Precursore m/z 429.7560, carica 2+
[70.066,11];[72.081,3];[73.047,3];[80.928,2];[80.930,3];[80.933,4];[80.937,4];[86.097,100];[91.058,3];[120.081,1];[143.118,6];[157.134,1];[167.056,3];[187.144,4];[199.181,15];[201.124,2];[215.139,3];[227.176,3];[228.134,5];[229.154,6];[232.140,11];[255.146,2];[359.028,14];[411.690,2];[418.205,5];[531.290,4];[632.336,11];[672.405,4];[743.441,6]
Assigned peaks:
immonium L/I 86.097
LT-CO internal 187.144
a2 199.181
LT internal 215.139
b2 227.176
y2 232.140
y4 418.205
y5 531.290
y6 632.336
Match: LLTLADGR, 95%
Chemical formula: C37H67N11O12 | Calculated mass: 857.4971 Da | Error: +0.4 ppm | Explained intensity: 64% | Backbone bonds with an ion: 4 of 7 | Neutral mass: 857.497 Da

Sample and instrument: Sample from Homo sapiens. Neutrophils in RPMI with 2% AB serum stimulated 4 h; NETs released by micrococcal nuclease, captured on Strataclean beads, on-bead trypsin digestion; nanoLC C18 1 h gradient, Q Exactive HF positive DDA top-10 HCD, label-free quantification. Cleavage enzyme: trypsin.